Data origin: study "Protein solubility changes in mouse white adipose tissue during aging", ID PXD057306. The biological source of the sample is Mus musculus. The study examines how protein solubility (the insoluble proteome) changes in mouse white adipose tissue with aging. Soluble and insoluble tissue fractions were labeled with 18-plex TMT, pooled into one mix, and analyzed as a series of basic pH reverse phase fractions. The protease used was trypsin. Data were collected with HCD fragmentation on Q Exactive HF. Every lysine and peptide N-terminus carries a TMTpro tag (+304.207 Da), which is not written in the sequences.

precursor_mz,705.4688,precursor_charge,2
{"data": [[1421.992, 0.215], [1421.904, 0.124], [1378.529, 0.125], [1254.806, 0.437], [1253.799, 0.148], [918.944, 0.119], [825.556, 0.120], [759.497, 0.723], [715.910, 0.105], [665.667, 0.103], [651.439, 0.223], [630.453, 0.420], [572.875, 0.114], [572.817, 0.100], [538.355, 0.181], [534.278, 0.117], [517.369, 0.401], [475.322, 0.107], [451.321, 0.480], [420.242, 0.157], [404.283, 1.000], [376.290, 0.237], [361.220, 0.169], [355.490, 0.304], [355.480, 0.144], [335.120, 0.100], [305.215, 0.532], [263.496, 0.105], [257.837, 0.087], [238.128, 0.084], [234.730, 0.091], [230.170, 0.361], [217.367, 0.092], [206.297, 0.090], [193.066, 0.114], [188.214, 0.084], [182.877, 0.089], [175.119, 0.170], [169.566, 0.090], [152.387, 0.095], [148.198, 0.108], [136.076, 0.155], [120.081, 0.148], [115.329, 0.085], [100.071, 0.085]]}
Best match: VILELSK - 0.98
PTMs: only the fixed ones | Molecular formula: C53[13C]14H118N10[15N]4O17 | Calculated mass: 1408.9150 Da | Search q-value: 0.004
Peak labels:
305.215 → cleaved tag
376.290 → a1
404.283 → b1
451.321 → y1
517.369 → b2
538.355 → y2
630.453 → b3
651.439 → y3
759.497 → b4